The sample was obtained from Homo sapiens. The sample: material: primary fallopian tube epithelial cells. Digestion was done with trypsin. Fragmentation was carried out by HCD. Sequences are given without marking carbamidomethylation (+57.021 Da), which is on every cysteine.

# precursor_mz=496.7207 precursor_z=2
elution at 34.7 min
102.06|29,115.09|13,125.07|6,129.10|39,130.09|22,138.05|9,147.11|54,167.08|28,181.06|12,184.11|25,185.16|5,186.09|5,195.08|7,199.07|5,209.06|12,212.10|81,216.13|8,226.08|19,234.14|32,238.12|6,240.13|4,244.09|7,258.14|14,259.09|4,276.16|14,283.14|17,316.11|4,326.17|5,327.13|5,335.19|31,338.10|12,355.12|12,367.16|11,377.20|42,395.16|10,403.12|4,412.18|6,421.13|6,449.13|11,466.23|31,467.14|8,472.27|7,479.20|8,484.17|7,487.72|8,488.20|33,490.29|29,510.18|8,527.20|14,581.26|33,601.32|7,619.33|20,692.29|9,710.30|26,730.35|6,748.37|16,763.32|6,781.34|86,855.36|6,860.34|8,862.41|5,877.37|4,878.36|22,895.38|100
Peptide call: PNAEDMTSK (99%)
PTMs: none
Precursor error: -1.2 ppm
Cleavages seen: 8 of 8
Protein: Protein arginine N-methyltransferase 1 (PRMT1, Q99873)
Position in protein: 42-50
Precursor neutral mass: 991.427 Da
Residues the ladder does not order: none
What each peak is:
147.11 → y1+
234.14 → y2+
335.19 → y3+
466.23 → y4+
581.26 → y5+
710.30 → y6+
781.34 → y7+
895.38 → y8+
212.10 → b2+
283.14 → b3+
412.18 → b4+
527.20 → b5+
129.10 → y1-H2O+
130.09 → y1-NH3+
216.13 → y2-H2O+
692.29 → y6-H2O+
763.32 → y7-H2O+
877.37 → y8-H2O+
878.36 → y8-NH3+
195.08 → b2-NH3+
395.16 → b4-NH3+
510.18 → b5-NH3+
184.11 → a2+
487.72 → precursor-H2O++
488.20 → precursor-NH3++
186.09 → internal NA
316.11 → internal AED
102.06 → Imm-E